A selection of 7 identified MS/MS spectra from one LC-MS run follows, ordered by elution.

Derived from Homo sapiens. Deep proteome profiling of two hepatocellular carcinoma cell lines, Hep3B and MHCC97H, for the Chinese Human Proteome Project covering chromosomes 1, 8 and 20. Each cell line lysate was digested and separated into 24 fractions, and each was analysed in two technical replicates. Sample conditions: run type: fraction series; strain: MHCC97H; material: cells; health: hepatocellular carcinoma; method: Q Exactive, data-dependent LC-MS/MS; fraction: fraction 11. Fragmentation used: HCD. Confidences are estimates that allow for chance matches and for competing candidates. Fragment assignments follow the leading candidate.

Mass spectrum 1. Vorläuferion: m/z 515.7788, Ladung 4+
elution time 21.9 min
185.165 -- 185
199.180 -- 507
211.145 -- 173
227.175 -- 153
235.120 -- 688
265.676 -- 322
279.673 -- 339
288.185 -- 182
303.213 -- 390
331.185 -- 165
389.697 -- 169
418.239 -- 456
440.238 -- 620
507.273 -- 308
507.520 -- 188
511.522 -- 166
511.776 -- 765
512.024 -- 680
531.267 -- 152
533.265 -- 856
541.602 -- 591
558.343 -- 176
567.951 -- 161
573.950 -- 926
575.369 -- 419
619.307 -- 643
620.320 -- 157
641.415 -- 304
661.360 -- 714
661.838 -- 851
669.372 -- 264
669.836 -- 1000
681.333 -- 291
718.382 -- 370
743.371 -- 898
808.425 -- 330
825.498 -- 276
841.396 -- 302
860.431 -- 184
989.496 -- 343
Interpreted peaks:
ion	m/z
y12 2+	669.836
y15 3+	573.950
y13 2+	743.371
y4	533.265
y5	661.360
internal PH	235.120
y11 2+	619.307
y7 2+	440.238
y14 3+	541.602
y3	418.239
b5	575.369
y2	303.213
b5-NH3 2+	279.673
y6	808.425
y15 2+	860.431
b5 2+	288.185
b5-NH3	558.343
b2-NH3	211.145
p-NH3 4+	511.522
y5 2+	331.185
First choice: KVIPHFTATADAFKDDRK
ID confidence: 0.99
Calculated monoisotopic mass: 2059.0851 Da; Precursor error: +0.5 ppm

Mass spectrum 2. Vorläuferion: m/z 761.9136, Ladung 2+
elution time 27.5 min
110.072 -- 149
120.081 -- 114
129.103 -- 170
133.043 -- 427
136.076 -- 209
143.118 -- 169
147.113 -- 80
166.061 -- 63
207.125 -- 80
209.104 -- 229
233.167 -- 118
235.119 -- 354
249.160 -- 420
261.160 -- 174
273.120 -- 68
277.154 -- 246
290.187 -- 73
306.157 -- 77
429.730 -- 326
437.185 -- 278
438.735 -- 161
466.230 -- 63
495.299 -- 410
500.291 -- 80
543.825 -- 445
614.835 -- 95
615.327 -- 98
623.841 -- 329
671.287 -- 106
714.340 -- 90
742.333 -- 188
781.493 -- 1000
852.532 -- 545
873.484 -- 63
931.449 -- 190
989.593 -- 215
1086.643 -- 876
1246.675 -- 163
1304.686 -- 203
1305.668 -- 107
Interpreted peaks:
ion	m/z
y7	781.493
y10	1086.643
y8	852.532
y10 2+	543.825
imm C(cam)	133.043
a2	249.160
y9 2+	495.299
internal PH	235.119
y11 2+	623.841
b3	437.185
b2	277.154
internal HA	209.104
y9	989.593
imm Y	136.076
b6	742.333
y11	1246.675
imm H	110.072
y11-NH3 2+	615.327
y11-H2O 2+	614.835
a6	714.340
internal PH-CO	207.125
internal PHA	306.157
First choice: YIC[Carbamidomethyl]PHAPVRPVTL
ID confidence: 0.90
Calculated monoisotopic mass: 1521.8126 Da; Precursor error: +0.0 ppm

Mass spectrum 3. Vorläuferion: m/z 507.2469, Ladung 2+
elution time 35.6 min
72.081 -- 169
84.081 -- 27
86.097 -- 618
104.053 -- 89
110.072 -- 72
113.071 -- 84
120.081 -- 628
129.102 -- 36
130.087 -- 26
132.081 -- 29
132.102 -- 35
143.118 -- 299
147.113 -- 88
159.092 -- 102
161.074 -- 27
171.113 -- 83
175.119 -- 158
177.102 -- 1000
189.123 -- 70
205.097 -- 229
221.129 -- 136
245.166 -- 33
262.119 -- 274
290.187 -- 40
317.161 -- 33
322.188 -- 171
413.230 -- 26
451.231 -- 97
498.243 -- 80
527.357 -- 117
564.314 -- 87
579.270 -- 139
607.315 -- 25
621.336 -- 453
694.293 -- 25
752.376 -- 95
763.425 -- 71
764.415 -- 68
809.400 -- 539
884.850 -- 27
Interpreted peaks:
ion	m/z
a2	177.102
imm F	120.081
imm L/I	86.097
y7	809.400
y5	621.336
internal GI-CO	143.118
b3	262.119
b2	205.097
y2	322.188
y1	175.119
y3	451.231
y6	752.376
imm M	104.053
y4	564.314
internal GI	171.113
p-H2O 2+	498.243
First choice: GFGMGIEFR
ID confidence: 0.99
Calculated monoisotopic mass: 1012.4800 Da; Precursor error: -0.8 ppm

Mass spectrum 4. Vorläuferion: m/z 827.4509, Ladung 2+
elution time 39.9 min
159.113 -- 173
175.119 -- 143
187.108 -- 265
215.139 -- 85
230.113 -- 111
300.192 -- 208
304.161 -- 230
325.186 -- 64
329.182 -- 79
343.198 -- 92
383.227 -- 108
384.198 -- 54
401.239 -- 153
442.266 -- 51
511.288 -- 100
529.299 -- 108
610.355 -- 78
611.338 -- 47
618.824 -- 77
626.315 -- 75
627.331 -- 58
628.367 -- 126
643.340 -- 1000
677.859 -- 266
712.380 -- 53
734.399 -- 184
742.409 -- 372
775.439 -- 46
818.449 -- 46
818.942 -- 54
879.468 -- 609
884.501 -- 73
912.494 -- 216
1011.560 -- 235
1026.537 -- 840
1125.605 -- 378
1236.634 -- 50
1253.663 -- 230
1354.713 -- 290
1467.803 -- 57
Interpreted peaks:
ion	m/z
y5	643.340
y8	1026.537
y7	879.468
y9	1125.605
y6	742.409
y11	1354.713
y11 2+	677.859
b2	187.108
b9	1011.560
y2	304.161
y10	1253.663
b8	912.494
b3	300.192
y12 2+	734.399
a2	159.113
b4	401.239
y1	175.119
b6	628.367
internal TQ	230.113
b4-H2O	383.227
b5	529.299
b5-H2O	511.288
internal ITQ	343.198
internal IT	215.139
internal TQV	329.182
b6-H2O	610.355
y10-NH3 2+	618.824
y5-NH3	626.315
a8	884.501
internal ITQ-H2O	325.186
y10 2+	627.331
y12	1467.803
p-NH3 2+	818.942
internal VITQ	442.266
y10-NH3	1236.634
b6-NH3	611.338
b7	775.439
p-H2O 2+	818.449
First choice: SVITQVFHVPLEER
ID confidence: 0.99
Calculated monoisotopic mass: 1652.8886 Da; Precursor error: -0.8 ppm

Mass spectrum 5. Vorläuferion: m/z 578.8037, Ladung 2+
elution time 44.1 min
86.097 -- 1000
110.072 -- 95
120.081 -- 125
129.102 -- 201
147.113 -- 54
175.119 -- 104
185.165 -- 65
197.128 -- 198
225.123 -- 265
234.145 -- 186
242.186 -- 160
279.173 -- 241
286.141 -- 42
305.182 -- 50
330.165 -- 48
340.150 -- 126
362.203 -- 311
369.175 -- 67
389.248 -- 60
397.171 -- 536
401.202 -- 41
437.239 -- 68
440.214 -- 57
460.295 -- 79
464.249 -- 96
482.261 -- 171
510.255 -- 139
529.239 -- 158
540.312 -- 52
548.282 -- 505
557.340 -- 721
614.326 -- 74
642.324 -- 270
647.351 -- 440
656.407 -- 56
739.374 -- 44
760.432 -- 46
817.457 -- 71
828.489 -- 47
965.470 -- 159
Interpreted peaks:
ion	m/z
imm L/I	86.097
b4	397.171
y5	548.282
y6	647.351
y4	362.203
b2	225.123
y1-H2O	129.102
a2	197.128
y2	234.145
a5	482.261
b5	510.255
b3	340.150
y8	817.457
a4	369.175
y1	147.113
y3	305.182
y7	760.432
internal LDG	286.141
First choice: [Gln->pyro-Glu]-QLDGLVWGASK
ID confidence: 0.99
Calculated monoisotopic mass: 1155.5924 Da; Precursor error: +0.4 ppm

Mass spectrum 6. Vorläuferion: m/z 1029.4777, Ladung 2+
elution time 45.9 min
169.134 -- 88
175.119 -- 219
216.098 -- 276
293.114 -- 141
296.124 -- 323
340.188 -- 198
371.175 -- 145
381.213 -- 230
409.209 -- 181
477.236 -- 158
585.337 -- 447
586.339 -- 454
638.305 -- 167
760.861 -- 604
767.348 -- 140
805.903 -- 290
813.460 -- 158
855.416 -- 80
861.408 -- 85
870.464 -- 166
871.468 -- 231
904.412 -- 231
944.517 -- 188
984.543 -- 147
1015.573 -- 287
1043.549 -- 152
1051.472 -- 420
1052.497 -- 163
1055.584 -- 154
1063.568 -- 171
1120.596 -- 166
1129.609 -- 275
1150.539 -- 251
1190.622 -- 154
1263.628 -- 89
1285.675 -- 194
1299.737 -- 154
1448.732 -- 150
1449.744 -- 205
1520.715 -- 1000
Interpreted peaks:
ion	m/z
y12	1520.715
y12 2+	760.861
y8	1051.472
b3	296.124
y9	1150.539
y7	904.412
a4	381.213
y1	175.119
internal PLE	340.188
b4	409.209
y5	638.305
internal PC[Carbamidomethyl]L	371.175
y6	767.348
y10	1263.628
First choice: [Gln->pyro-Glu]-QSPLEPC[Carbamidomethyl]LVFHEGGYWR
ID confidence: 0.99
Calculated monoisotopic mass: 2056.9465 Da; Precursor error: -2.8 ppm

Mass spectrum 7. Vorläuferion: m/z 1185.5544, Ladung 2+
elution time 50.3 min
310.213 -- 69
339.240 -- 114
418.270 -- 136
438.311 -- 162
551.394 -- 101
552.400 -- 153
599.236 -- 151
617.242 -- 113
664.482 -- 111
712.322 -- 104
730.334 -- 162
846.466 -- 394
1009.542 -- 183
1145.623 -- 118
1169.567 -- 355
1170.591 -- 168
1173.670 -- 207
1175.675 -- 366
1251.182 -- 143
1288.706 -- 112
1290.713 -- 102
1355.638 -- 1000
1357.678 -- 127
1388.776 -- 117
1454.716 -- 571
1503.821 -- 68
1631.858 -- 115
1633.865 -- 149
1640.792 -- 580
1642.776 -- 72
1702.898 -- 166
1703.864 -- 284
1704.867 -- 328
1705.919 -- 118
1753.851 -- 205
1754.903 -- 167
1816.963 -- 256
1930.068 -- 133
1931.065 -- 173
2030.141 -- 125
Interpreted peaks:
ion	m/z
y11	1355.638
y13	1640.792
y12	1454.716
y8	846.466
y10	1169.567
y14	1753.851
y9	1009.542
b7	730.334
b6-H2O	599.236
b6	617.242
b7-H2O	712.322
First choice: DTN[Deamidated]GEVLWVWC[Carbamidomethyl]YPSTTATLR
ID confidence: 0.90
Calculated monoisotopic mass: 2369.0998 Da; Precursor error: -2.3 ppm